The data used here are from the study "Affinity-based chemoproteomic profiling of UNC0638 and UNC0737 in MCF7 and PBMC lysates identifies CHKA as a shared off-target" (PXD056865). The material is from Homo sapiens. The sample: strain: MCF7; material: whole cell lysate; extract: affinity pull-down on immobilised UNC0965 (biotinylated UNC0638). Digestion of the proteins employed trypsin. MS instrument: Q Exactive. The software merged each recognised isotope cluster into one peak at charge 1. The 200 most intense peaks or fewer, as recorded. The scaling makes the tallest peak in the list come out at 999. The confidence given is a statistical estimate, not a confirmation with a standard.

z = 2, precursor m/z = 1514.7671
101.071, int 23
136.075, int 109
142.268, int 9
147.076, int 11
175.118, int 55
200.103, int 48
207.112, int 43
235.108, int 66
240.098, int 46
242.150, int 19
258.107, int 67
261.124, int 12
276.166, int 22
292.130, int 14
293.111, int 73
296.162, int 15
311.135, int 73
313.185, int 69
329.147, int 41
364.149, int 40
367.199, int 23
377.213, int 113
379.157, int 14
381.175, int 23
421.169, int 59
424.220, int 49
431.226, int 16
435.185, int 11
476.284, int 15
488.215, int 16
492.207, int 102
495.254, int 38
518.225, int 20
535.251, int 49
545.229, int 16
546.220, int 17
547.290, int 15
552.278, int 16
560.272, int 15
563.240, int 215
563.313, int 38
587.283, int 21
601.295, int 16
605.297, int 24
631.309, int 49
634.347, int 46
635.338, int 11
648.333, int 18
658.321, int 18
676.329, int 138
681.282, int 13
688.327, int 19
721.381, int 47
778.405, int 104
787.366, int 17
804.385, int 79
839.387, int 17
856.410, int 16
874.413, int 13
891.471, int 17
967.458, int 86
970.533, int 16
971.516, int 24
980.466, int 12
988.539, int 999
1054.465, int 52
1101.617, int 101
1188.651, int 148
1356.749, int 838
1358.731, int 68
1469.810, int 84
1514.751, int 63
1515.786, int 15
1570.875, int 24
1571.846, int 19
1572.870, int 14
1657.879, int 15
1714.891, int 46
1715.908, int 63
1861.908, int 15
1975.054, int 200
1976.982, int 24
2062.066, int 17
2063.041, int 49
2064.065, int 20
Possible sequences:
* AYEQALQYSPYGSTLPASLPLGSASVTTR	confident
PTMs: none
Molecular formula: C135H210N34O45
Theoretical neutral mass: 3027.5189 Da
Share of listed intensity explained: 83%
Cleavages seen: 24 of 28
Observed mass: 3027.520 Da
Explained peaks: y_1+ (175.118), y_2+ (276.166), y_3+ (377.213), y_4+ (476.284), y_5+ (563.313), y_6+ (634.347), y_7+ (721.381), y_8+ (778.405), y_9+ (891.471), y_10+ (988.539), y_11+ (1101.617), y_12+ (1188.651), y_14+ (1356.749), y_15+ (1469.810), y_16+ (1570.875), y_17+ (1657.879), y_20+ (1975.054), y_21+ (2062.066), b_2+ (235.108), b_3+ (364.149), b_4+ (492.207), b_5+ (563.240), b_6+ (676.329), b_7+ (804.385), b_8+ (967.458), b_9+ (1054.465), y_10-H2O+ (970.533), y_10-NH3+ (971.516), b_5-H2O+ (545.229), b_5-NH3+ (546.220), b_6-H2O+ (658.321), b_7-NH3+ (787.366), a_2+ (207.112), a_5+ (535.251), a_6+ (648.333), internal QA (200.103), internal EQ-H2O (240.098), internal LQ (242.150), internal EQ (258.107), internal PY (261.124), internal QY (292.130), internal YE (293.111), internal EQA-H2O (311.135), internal QAL (313.185), internal EQA (329.147), internal YEQ (421.169), imm(Q) (101.071), imm(Y) (136.075)